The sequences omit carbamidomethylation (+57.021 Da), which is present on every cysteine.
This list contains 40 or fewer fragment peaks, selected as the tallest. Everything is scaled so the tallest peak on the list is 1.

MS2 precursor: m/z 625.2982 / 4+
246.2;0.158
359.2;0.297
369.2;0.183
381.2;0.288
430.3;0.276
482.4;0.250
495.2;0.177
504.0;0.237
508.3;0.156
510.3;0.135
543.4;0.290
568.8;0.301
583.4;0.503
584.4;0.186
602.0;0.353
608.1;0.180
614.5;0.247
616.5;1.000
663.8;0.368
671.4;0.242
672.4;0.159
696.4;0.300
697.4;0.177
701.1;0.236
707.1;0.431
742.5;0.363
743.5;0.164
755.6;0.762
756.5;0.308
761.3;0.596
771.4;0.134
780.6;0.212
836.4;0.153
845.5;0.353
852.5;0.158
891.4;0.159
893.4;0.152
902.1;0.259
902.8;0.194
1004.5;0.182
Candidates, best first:
  CGYEWVGHPGMDNGELLTLHGR, 99%
PTMs: only the fixed ones
Elemental formula: C108H160N32O33S2
Calculated mass: 2497.1267 Da
Bond coverage: 11 of 21
Stretches of unproven order: C1-G2, G7-H8, G10-E15, H20-R22
Annotated peaks:
- 369.2: y3
- 381.2: b3
- 482.4: y4
- 495.2: b8^2
- 504.0: y14^3
- 510.3: b4
- 568.8: y16^3
- 583.4: y5
- 584.4: y5 iso1
- 602.0: y17^3
- 663.8: y18^3
- 696.4: y6 or b5
- 707.1: y13^2
- 755.6: y14^2
- 761.3: y20^3
- 836.4: b15-H2O^2
- 845.5: b15^2
- 852.5: y16^2 or b7
- 902.1: y17^2 or b16^2

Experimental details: The sample: organism: Azotobacter chroococcum; strain: NCIMB 8003; material: cells. Peptides were generated by digestion with trypsin. Instrument: Orbitrap Fusion, CID. MS2 resolution: low (0.5 m/z tolerance).